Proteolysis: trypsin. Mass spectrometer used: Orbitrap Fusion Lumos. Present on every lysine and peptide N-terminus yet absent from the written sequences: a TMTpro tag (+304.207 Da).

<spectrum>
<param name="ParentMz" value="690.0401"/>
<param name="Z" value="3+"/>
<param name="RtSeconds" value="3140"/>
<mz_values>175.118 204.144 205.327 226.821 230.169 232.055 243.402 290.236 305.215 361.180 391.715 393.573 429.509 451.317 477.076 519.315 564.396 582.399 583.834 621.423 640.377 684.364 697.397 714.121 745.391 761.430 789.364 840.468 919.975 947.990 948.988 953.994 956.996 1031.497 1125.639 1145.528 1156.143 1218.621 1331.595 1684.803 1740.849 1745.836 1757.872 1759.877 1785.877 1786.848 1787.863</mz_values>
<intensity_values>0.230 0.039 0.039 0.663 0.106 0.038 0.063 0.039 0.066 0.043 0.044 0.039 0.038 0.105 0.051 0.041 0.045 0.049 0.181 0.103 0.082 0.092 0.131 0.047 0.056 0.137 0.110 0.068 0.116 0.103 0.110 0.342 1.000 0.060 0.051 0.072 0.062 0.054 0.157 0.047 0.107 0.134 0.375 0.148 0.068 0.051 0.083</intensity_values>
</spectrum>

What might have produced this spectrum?
KGENEINQWADR (99%)

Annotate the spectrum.
y1 175.118
b5++ 583.834
y11 1331.595
b8++ 761.430
b7++ 697.397
y6 789.364
precursor-NH3+++ 684.364
b6++ 640.377
y9 1145.528
tag ion 305.215
y8 1031.497
y3 361.180
b4++ 519.315

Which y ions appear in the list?
y1, y3, y6, y8, y9 and y11.

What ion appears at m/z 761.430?
The annotation at m/z 761.430 is b8++, which stands for the first 8 residues (KGENEINQ), charge 2+.

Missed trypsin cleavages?
1, C-terminal to K1.

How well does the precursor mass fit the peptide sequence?
Referenced to the computed m/z of 690.0404, the error is -0.5 ppm.